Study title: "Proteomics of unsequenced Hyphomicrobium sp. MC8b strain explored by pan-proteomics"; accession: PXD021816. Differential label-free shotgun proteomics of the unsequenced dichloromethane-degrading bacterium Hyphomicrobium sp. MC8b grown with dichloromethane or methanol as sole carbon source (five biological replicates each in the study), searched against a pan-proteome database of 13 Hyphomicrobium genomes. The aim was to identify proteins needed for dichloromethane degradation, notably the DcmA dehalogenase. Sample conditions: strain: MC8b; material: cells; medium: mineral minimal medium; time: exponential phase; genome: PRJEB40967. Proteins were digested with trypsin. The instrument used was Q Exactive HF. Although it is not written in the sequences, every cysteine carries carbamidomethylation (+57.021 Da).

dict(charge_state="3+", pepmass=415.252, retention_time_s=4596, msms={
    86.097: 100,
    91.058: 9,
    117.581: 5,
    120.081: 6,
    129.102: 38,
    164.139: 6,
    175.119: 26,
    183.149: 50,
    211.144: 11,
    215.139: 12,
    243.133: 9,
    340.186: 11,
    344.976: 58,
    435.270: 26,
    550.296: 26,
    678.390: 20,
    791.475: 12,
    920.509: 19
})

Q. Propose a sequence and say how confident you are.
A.
  LPLEIKDLFR (prob. 99%)

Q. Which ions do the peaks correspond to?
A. 86.097 = Imm-L/I, 183.149 = a2, 550.296 = y4, 435.270 = y3, 175.119 = y1, 678.390 = y5, 920.509 = y7, 791.475 = y6, 215.139 = int(LE-CO), 340.186 = int(PLE), 211.144 = b2, 243.133 = int(LE), 120.081 = Imm-F

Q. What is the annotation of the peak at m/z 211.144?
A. Identity of m/z 211.144: b2 - the first 2 residues (LP), charge 1+.

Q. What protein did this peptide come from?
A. DNA repair photolyase (SAMN04488557_2853, A0A1I7NQK3, Hyphomicrobium facile), residues 278 to 287.

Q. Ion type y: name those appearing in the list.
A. y1, y3, y4, y5, y6 and y7.